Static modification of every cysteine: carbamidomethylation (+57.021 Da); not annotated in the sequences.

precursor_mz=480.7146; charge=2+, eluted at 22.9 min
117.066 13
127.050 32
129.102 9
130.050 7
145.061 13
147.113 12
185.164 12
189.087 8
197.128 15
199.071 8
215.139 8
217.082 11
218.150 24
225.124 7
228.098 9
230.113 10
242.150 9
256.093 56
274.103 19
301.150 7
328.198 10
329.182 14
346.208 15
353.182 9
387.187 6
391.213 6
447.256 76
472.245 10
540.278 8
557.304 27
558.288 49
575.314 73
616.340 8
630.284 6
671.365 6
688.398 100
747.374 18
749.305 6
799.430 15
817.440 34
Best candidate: QMAPGDGER (confidence 60%) / anything else (confidence 40%)
Precursor neutral mass: 959.415 Da
Peak identities: 630.284: y_6

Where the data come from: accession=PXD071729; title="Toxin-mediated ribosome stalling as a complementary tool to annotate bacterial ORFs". Organism(s): Mycobacterium tuberculosis H37Rv. The proteins underwent trypsin digestion. Instrument for these spectra: Orbitrap Eclipse.